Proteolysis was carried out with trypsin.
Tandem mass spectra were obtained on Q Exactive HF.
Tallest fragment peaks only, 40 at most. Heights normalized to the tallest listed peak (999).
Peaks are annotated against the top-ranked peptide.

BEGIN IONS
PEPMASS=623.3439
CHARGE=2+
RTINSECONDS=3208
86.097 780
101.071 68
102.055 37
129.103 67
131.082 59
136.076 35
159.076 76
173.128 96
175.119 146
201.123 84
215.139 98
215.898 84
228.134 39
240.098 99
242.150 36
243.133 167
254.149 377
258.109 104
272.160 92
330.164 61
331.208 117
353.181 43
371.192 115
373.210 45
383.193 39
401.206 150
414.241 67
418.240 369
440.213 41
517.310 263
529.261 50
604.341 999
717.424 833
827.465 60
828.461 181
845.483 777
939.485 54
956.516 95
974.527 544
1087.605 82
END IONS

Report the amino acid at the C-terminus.
Arginine, written R.

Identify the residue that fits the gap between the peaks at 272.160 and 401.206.
Gap of 129.046 observed, consistent with residue mass 129.043 for glutamate (E).

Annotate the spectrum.
immonium L/I = 86.10, immonium Q = 101.07, immonium E = 102.06, a(2) = 131.08, b(2) = 159.08, int SL-CO = 173.13, y(1) = 175.12, int SL = 201.12, int LE-CO = 215.14, int EQ-H2O = 240.10, int QL = 242.15, int LE = 243.13, b(3)-H2O = 254.15, int EQ = 258.11, b(3) = 272.16, int SLE = 330.16, y(3) = 331.21, int LEQ-H2O = 353.18, int LEQ = 371.19, a(4) = 373.21, b(4)-H2O = 383.19, b(4) = 401.21, y(8)-H2O(2+) = 414.24, y(4) = 418.24, y(5) = 517.31, b(5) = 529.26, y(6) = 604.34, y(7) = 717.42, y(8) = 845.48, y(9)-H2O = 956.52, y(9) = 974.53, y(10) = 1087.61

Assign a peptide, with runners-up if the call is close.
ASLEQLSVSGVR (prob. 0.99)

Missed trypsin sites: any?
No, none.